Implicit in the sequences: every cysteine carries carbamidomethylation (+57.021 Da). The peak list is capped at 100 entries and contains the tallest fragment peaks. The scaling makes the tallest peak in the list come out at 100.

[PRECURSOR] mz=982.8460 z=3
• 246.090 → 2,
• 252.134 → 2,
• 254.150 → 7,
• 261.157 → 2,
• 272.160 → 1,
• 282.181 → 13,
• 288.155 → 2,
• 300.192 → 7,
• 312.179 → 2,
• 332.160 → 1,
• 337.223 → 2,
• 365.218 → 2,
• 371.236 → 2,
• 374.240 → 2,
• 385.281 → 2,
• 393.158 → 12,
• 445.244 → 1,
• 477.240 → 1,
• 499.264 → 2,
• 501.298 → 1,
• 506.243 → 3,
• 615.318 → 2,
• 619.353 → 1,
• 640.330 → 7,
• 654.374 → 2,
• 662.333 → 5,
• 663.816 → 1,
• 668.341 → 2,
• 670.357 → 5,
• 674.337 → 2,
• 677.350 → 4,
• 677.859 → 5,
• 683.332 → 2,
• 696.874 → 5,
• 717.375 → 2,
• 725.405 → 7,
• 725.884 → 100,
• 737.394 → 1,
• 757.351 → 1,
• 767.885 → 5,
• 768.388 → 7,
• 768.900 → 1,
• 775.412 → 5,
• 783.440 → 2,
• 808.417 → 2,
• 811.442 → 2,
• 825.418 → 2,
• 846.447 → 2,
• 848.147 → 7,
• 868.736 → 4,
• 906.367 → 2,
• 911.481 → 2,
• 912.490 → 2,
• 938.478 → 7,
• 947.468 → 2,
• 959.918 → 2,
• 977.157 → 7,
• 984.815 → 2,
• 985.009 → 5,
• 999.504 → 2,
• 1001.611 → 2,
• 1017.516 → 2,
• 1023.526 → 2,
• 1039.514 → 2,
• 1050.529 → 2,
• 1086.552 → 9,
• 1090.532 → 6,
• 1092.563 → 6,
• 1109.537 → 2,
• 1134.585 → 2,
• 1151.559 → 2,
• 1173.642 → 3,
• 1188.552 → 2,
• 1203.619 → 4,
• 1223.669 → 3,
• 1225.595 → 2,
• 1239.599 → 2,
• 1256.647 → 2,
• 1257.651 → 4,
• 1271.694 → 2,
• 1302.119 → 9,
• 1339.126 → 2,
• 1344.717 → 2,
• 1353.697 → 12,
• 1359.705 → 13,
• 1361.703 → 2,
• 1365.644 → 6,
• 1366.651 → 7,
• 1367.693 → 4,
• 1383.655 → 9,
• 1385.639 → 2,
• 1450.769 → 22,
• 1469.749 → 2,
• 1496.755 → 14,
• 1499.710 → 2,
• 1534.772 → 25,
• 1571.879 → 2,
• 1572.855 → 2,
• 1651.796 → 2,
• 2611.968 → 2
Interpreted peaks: 252.134 = internal-PPG | 254.150 = internal-TGL-H2O | 261.157 = internal-FL | 272.160 = internal-TGL | 288.155 = internal-LSS | 312.179 = y2 | 365.218 = internal-GLPP | 499.264 = b4 | 662.333 = b5 | 663.816 = b11++ | 668.341 = y13-H2O++ | 670.357 = y6 | 677.350 = y13++ | 683.332 = b12-H2O++ | 717.375 = y14-NH3++ | 725.884 = y14++ | 775.412 = b6 | 783.440 = y7 | 912.490 = y8 | 938.478 = b7 | 977.157 = precursor-NH3+++ | 999.504 = y9 | 1039.514 = b8 | 1086.552 = y10 | 1092.563 = b9-H2O | 1134.585 = y22-NH3++ | 1225.595 = b10 | 1256.647 = y12 | 1353.697 = y13 | 1365.644 = b12-H2O | 1366.651 = b12-H2O iso1 | 1383.655 = b12 | 1450.769 = y14 | 1496.755 = b13
Likeliest peptide: TFLHYLYTADTGLPPGLSSELSSLAHR - 90%
Modifications: none
Precursor error: +8.1 ppm
Explained intensity: 52%
Precursor neutral mass: 2945.516 Da

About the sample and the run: Sample from Homo sapiens. The sample: strain: LoVo. Protease: trypsin. These are HCD spectra.